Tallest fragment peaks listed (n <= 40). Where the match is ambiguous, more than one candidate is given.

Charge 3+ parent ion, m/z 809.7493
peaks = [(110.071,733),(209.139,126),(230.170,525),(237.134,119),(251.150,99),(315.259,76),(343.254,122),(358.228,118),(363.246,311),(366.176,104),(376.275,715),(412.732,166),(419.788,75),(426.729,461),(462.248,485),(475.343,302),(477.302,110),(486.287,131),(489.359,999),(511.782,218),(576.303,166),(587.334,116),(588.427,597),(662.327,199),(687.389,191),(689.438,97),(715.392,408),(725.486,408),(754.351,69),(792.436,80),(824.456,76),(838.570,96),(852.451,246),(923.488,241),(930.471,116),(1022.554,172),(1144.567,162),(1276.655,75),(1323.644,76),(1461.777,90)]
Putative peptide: [TMT6plex]-QQTQHAVEGDC[Trioxidation]DIHVLK[TMT6plex] (confidence 0.90)
PTMs: a TMT 6/10/11-plex tag on the N-terminus, trioxidation on C11 and a TMT 6/10/11-plex tag on K17; Formula: C96[13C]8H169N27[15N]2O35S; Calculated mass: 2426.2266 Da; Error: -0.2 ppm; Precursor neutral mass: 2426.226 Da
Fragment assignments: 110.071 = imm(H); 209.139 = internal HV-CO; 230.170 = tag ion; 237.134 = internal HV; 251.150 = internal IH; 358.228 = b1; 363.246 = y4^2; 366.176 = internal DIH; 376.275 = y1; 419.788 = y5^2; 426.729 = b5^2; 462.248 = b6^2; 477.302 = y6^2; 486.287 = b2; 489.359 = y2; 511.782 = b7^2; 576.303 = b8^2; 587.334 = b3; 588.427 = y3; 662.327 = b10^2; 715.392 = b4; 725.486 = y4; 824.456 = a5; 838.570 = y5; 852.451 = b5; 923.488 = b6; 1022.554 = b7; 1323.644 = b10

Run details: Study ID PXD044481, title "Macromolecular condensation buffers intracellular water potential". The sample comes from Mus musculus. Sample details: material: primary lung fibroblasts; tmt channels: control, hypoosmotic, hyperosmotic, low temperature, high temperature (duplicates) mixed in one run. Enzyme used for proteolysis: trypsin. MS2 spectra: HCD, acquired on Q Exactive.